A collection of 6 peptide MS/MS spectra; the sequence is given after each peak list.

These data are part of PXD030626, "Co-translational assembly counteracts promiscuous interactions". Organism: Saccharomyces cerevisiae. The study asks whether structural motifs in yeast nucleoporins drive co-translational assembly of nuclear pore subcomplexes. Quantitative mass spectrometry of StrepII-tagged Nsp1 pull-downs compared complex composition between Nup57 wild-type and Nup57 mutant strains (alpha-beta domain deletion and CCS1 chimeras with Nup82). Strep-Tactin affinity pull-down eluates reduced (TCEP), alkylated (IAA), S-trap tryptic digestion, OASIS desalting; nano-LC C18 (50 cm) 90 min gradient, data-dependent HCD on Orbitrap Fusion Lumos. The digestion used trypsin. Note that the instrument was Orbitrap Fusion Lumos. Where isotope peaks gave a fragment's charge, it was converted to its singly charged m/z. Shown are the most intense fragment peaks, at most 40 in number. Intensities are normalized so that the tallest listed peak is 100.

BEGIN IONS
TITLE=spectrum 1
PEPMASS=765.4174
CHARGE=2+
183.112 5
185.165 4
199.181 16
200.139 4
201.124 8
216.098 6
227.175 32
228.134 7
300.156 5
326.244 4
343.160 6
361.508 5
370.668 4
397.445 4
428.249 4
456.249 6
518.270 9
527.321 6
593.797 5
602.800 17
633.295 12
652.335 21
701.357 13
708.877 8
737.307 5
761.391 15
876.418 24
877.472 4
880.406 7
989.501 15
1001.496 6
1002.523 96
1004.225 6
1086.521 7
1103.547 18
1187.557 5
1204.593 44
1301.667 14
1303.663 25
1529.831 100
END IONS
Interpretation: LLVTNLDKDQTNR [confident, 99%]
Fragment ions:
1529.831: precursor
1204.593: y10
227.175: b2
1303.663: y11
876.418: y7
652.335: y11^2
1103.547: y9
602.800: y10^2
199.181: a2
761.391: y6
989.501: y8
633.295: y5
518.270: y4
201.124: internal VT
708.877: y12^2
228.134: internal NL
1086.521: y9-17
343.160: internal NLD
216.098: internal TN
1187.557: y10-17
183.112: internal VT-18
593.797: y10-18^2
326.244: b3
200.139: internal NL-28
428.249: internal LVTN

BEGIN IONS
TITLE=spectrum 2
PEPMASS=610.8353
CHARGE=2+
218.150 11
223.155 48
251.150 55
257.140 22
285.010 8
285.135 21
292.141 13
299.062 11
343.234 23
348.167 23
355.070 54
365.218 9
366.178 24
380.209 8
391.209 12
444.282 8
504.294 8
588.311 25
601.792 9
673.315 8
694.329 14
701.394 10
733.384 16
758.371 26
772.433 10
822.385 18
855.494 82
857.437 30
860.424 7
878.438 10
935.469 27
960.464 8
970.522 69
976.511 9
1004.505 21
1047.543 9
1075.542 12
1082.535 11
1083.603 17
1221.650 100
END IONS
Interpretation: HLDPSLNTPVK [confident, 99%]
Fragment ions:
855.494: y8
970.522: y9
251.150: b2
223.155: a2
366.178: b3
343.234: y3
348.167: b3-18
1083.603: y10
878.438: b8
444.282: y4
860.424: b8-18

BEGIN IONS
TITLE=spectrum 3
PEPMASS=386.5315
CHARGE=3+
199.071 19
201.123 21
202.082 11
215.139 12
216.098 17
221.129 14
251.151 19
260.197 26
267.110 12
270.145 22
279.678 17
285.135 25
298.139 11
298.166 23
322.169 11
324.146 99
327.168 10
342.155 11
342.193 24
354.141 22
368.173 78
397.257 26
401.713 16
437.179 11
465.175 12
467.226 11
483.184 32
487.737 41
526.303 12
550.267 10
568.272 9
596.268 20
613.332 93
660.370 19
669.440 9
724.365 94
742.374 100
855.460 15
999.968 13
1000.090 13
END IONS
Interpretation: TNSLESEHLK [confident, 99%]
Fragment ions:
742.374: y6
724.365: y6-18
613.332: y5
483.184: internal ESEH
397.257: y3
260.197: y2
298.166: y5-18^2
354.141: internal SEH
201.123: internal SL
199.071: b2-17
251.151: internal HL
216.098: b2
855.460: y7
526.303: y4
267.110: internal EH
467.226: internal SEHL
202.082: internal NS

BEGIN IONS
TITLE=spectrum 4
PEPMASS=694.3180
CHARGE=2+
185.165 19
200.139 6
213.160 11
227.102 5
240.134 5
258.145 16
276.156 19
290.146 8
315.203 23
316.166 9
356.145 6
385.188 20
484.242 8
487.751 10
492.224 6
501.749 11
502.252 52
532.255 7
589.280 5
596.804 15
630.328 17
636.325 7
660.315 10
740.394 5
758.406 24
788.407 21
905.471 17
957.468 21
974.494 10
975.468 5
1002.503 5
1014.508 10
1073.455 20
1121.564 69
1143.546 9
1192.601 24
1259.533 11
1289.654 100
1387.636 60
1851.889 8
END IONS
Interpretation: KWAYETFGDDR [probable, 90%]
Fragment ions:
1387.636: precursor
1073.455: y9
1259.533: y10
660.315: b5-18
290.146: y2
532.255: b4-17

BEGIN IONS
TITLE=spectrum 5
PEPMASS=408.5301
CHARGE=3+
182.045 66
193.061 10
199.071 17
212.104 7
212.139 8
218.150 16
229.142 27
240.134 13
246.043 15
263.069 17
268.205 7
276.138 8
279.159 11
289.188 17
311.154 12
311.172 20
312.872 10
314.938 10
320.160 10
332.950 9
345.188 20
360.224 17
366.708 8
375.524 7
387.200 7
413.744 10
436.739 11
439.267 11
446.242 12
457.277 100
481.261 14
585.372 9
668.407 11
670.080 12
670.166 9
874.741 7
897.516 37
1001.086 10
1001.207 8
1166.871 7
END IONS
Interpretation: DM[Oxidation]AGTM[Oxidation]KPAAAK [confident, 99%]
Fragment ions:
457.277: y5
897.516: y10-64
229.142: y5^2
311.172: internal PAAA
263.069: b2
199.071: b2-64
289.188: y3
360.224: y4
218.150: y2
481.261: y10^2
240.134: internal PAA
668.407: y7-64
436.739: y9-18^2
585.372: y6
366.708: y7^2
387.200: precursor-64^3

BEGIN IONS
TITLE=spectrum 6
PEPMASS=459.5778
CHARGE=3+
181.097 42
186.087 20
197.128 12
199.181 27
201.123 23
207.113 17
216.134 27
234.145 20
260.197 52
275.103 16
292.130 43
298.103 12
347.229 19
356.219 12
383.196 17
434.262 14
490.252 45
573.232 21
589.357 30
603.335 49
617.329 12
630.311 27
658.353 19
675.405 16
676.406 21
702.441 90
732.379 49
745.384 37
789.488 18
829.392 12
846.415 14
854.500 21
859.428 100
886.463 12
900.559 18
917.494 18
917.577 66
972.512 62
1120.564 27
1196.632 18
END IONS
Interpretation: YQILNSSHSSLK [confident, 99%]
Fragment ions:
859.428: y8
972.512: y9
260.197: y2
292.130: b2
745.384: y7
658.353: y6
347.229: y3
1196.632: y11-17
275.103: b2-17
434.262: y4